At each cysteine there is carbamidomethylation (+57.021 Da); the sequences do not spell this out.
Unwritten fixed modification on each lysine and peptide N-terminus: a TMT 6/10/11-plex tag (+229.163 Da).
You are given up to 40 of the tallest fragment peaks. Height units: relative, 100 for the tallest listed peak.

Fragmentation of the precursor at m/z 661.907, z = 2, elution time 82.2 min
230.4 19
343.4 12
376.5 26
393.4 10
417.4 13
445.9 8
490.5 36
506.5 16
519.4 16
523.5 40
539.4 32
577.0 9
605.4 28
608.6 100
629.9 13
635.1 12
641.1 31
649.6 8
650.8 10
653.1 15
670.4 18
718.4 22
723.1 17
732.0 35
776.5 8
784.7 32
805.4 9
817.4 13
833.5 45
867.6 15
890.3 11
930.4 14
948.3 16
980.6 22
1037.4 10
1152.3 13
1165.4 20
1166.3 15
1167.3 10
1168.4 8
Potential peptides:
* YLVIDNK	near certain
Mods: only the fixed ones
Molecular formula: C56[13C]8H105N11[15N]2O16
From protein: Serine-protein kinase ATM (ATM, Q13315)
Residues: 1544-1550
Stretches of unproven order: V3-D5
Fragment annotation:
230.4 19 unassigned
343.4 12 unassigned
376.5 26 y1
393.4 10 b1
417.4 13 unassigned
445.9 8 unassigned
490.5 36 y2
506.5 16 b2
519.4 16 unassigned
523.5 40 unassigned
539.4 32 unassigned
577.0 9 unassigned
605.4 28 y3 or b3
608.6 100 unassigned
629.9 13 unassigned
635.1 12 unassigned
641.1 31 unassigned
649.6 8 unassigned
650.8 10 unassigned
653.1 15 prec-H2O++
670.4 18 unassigned
718.4 22 y4 or b4
723.1 17 unassigned
732.0 35 unassigned
776.5 8 unassigned
784.7 32 unassigned
805.4 9 unassigned
817.4 13 y5
833.5 45 b5
867.6 15 unassigned
890.3 11 unassigned
930.4 14 unassigned
948.3 16 unassigned
980.6 22 unassigned
1037.4 10 unassigned
1152.3 13 unassigned
1165.4 20 unassigned
1166.3 15 unassigned
1167.3 10 unassigned
1168.4 8 unassigned

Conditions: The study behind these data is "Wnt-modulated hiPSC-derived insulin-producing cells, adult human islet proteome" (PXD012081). Origin (species): Homo sapiens. Recorded for this sample: run type: fraction series; material: hiPSC-derived pancreatic endocrine cells and adult pancreatic islets (mixed in TMT pool); extract: basic pH reversed-phase peptide fraction. Protease: trypsin. Run on Orbitrap Fusion, fragmented with CID. Fragment tolerance: 0.5 m/z.